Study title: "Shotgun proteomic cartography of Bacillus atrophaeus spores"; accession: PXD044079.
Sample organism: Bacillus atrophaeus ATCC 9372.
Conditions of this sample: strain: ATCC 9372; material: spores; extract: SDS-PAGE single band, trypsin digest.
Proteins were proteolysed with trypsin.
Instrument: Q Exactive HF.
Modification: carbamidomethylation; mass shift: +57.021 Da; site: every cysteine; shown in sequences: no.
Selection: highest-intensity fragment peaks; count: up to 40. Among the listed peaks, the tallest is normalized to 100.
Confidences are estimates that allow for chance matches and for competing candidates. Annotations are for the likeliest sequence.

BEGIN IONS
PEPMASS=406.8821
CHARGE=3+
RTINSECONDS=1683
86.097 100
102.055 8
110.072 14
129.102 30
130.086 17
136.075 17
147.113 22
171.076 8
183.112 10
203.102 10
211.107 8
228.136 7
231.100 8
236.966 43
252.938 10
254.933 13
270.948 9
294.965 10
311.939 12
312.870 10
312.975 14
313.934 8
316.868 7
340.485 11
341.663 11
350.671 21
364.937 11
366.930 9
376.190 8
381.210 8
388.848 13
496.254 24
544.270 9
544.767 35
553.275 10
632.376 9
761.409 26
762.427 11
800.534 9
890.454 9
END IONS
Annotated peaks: y1 +K = 147.113; y5 = 632.376; y6 +E = 761.409; y6²⁺ = 381.210; y7 +E = 890.454; y8²⁺ +T = 496.254; y9²⁺ +N = 553.275; b2 +LN = 228.136; y1-H2O = 129.102; y1-NH3 = 130.086; y9-H2O²⁺ = 544.270; y9-NH3²⁺ = 544.767; b2-NH3 = 211.107; Imm-L/I = 86.097; Imm-E = 102.055
Peptide matches: {"LNTEEIRSEK": "99%"}
Mods: none
Chemical formula: C50H87N15O20
Error: -0.6 ppm
Measured neutral mass: 1217.624 Da